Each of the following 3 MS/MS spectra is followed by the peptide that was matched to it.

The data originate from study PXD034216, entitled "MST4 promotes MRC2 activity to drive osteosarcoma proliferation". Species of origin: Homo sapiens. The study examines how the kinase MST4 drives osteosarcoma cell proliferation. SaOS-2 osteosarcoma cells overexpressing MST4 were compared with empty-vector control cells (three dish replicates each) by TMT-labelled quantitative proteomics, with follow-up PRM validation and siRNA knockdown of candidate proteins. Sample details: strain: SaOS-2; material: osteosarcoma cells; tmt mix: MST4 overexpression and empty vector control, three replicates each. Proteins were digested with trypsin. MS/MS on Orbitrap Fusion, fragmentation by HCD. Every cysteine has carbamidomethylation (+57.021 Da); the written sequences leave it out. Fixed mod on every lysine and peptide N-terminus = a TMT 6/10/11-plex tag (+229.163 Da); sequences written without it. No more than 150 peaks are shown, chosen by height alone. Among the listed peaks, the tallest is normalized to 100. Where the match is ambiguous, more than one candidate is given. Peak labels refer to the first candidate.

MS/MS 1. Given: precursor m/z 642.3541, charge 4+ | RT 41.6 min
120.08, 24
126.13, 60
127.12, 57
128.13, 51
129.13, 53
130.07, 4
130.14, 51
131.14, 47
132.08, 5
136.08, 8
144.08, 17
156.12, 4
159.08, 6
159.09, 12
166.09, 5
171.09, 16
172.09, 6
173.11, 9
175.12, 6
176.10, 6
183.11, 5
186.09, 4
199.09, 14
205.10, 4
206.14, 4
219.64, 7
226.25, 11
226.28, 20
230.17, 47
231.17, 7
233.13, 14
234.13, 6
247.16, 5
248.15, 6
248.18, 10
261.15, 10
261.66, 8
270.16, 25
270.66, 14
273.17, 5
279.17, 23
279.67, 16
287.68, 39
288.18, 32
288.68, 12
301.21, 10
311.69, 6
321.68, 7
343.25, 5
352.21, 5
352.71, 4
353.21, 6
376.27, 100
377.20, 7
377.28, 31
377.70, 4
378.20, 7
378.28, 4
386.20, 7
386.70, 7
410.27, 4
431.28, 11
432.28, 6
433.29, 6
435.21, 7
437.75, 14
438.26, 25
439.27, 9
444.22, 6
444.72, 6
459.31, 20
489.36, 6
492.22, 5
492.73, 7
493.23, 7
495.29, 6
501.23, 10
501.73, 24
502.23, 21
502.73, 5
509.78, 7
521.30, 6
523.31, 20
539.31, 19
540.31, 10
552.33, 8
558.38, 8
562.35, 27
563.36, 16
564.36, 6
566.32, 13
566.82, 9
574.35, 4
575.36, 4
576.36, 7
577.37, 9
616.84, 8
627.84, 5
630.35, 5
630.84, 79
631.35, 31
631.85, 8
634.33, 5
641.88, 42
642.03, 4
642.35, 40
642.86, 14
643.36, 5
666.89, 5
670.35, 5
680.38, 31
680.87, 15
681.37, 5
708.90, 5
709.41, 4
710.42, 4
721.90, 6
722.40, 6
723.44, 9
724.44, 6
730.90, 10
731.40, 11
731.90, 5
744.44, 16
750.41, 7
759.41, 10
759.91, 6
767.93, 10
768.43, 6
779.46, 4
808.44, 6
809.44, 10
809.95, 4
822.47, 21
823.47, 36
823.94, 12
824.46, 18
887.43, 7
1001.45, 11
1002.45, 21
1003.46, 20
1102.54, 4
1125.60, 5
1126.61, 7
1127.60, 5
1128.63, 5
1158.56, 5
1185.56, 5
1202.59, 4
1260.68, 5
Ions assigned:
y1 376.27
b8++ 630.84
reporter ion 126.13
reporter ion 127.12
reporter ion 129.13
reporter ion 130.14
reporter ion 128.13
reporter ion 131.14
intact tag 230.17
prec++++ 642.35
b8++ 13C 631.35
b9++ 680.38
y1 13C 377.28
y2-CH4SO 459.31
y2 523.31
y5-CH4SO 744.44
b9++ 13C 680.87
b4++ 437.75
b7++ 566.32
b10++ 13C 731.40
y13-H2O++ 809.44
b11++ 759.41
b10++ 730.90
b7++ 13C 566.82
y3-CH4SO 558.38
b8++ 13C2 631.85
b6++ 509.78
intact tag 13C 231.17
int VTGQ 386.20
b11-H2O++ 750.41
b10-H2O++ 721.90
b11++ 13C 759.91
y3++ 311.69
b10-H2O++ 13C 722.40
y5 808.44
b10++ 13C2 731.90
b8 1260.68
b9++ 13C2 681.37
y13-H2O++ 13C 809.95
Assignment: GDKDGSLEVTGQLGEVM[Oxidation]K
Certainty: 0.99

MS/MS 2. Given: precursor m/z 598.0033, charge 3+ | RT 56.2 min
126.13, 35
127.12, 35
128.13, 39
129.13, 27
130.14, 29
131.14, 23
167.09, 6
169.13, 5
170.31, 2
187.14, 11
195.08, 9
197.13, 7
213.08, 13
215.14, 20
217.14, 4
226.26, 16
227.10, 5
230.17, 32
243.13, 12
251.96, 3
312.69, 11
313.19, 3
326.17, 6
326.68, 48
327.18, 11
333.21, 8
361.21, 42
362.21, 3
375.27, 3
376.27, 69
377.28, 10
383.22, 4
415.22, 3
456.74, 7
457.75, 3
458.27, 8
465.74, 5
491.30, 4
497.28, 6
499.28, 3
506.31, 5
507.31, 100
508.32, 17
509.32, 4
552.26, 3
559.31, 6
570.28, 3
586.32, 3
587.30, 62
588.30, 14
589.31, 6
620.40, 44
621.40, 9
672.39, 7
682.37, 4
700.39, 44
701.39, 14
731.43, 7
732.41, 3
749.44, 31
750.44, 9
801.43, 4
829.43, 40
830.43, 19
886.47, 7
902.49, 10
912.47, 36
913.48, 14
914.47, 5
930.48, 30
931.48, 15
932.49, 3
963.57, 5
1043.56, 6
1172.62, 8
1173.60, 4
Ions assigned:
y2 507.31
y1 376.27
b3 587.30
y3 620.40
b4 700.39
b1 361.21
b5 829.43
reporter ion 128.13
b6-H2O 912.47
reporter ion 126.13
reporter ion 127.12
intact tag 230.17
y4 749.44
b6 930.48
reporter ion 130.14
reporter ion 129.13
reporter ion 131.14
int TL 215.14
b5 13C 830.43
y2 13C 508.32
b6 13C 931.48
b4 13C 701.39
b3 13C 588.30
b6-H2O 13C 913.48
int EL 243.13
int TL-CO 187.14
y1 13C 377.28
y3 13C 621.40
y4 13C 750.44
a1 333.21
a4 672.39
int TL-H2O 197.13
y4-H2O 731.43
a3 559.31
b3 13C2 589.31
b7 1043.56
b6-H2O 13C2 914.47
y6 963.57
int PE 227.10
b4-H2O 682.37
b6 13C2 932.49
b1 13C 362.21
Assignment: MPELETLEIMK
Certainty: 0.99

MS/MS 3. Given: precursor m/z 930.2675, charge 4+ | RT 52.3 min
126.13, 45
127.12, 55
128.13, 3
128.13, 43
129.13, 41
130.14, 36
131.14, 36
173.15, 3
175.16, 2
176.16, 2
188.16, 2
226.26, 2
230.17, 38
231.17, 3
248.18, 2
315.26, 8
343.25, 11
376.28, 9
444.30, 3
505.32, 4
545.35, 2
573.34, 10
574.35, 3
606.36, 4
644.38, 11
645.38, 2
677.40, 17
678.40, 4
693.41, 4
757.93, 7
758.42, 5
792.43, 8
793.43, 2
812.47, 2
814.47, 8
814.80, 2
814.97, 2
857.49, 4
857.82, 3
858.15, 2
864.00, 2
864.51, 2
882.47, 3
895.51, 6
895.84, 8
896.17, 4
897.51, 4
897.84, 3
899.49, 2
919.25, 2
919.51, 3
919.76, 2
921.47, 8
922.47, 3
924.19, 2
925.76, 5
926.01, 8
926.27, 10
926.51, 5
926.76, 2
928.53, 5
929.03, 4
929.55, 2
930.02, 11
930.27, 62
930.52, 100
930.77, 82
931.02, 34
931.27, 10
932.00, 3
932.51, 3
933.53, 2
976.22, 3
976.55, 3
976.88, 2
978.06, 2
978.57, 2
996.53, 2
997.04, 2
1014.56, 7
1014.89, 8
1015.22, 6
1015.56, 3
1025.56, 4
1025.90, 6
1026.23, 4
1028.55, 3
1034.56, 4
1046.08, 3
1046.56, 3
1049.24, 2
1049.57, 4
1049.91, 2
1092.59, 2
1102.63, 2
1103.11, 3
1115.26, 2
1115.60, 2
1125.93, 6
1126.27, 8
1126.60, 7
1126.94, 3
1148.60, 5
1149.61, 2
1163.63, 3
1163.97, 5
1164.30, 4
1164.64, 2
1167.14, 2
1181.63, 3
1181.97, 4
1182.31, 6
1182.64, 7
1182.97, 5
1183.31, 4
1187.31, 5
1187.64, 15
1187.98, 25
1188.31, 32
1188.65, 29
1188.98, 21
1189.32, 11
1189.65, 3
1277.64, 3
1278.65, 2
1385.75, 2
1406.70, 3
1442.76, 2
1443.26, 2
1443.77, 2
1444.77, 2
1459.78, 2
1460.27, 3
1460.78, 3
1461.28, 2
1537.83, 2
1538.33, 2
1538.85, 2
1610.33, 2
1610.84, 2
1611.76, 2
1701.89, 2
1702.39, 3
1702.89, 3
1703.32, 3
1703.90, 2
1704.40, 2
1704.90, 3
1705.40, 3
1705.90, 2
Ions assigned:
prec++++ 13C 930.52
prec++++ 13C2 930.77
prec++++ 930.27
reporter ion 127.12
reporter ion 126.13
reporter ion 128.13
reporter ion 129.13
intact tag 230.17
reporter ion 130.14
reporter ion 131.14
prec++++ 13C3 931.02
y4 677.40
b4 644.38
b1 343.25
prec-NH3++++ 13C 926.27
b3 573.34
y1 376.28
y24+++ 13C 1126.27
b11++ 814.47
b21+++ 13C 1014.89
y6 921.47
a1 315.26
prec-NH3++++ 926.01
y5 792.43
b18+++ 13C 895.84
b10++ 757.93
b21+++ 1014.56
y24+++ 13C2 1126.60
b18+++ 895.51
y21+++ 13C 1025.90
y24+++ 1125.93
b21+++ 13C2 1015.22
prec-NH3++++ 13C2 926.51
prec-H2O++++ 925.76
b13++ 928.53
b10++ 13C 758.42
y8 1148.60
y3 606.36
b18+++ 13C2 896.17
y21+++ 1025.56
y21+++ 13C2 1026.23
y22+++ 13C 1049.57
b13++ 13C 929.03
b17+++ 857.49
y4 13C 678.40
y2 505.32
b9++ 693.41
y7 1034.56
y17+++ 897.51
b21+++ 13C3 1015.56
y10 1406.70
y24+++ 13C3 1126.94
y14++ 1046.08
b17+++ 13C 857.82
b20+++ 976.22
b8 1028.55
y17+++ 13C 897.84
intact tag 13C 231.17
y12++ 13C 932.51
y9 1277.64
b2 444.30
y6 13C 922.47
reporter ion 128.13
y12++ 932.00
b3 13C 574.35
b13-H2O++ 919.51
y11++ 882.47
b20+++ 13C 976.55
b20+++ 13C2 976.88
b12++ 864.00
y16++ 1167.14
y8 13C 1149.61
y22+++ 13C2 1049.91
b4 13C 645.38
y13++ 996.53
b12++ 13C 864.51
prec-NH3++++ 13C3 926.76
y22+++ 1049.24
y21++ 13C 1538.33
y21++ 13C2 1538.85
b14++ 978.06
b6 812.47
y5 13C 793.43
b17+++ 13C2 858.15
b11++ 13C 814.97
y13++ 13C 997.04
b14++ 13C 978.57
y9 13C 1278.65
y21++ 1537.83
a3 545.35
b7 899.49
Assignment: ITEAPASEKEIVEVKEENIEDATEK
Certainty: 0.99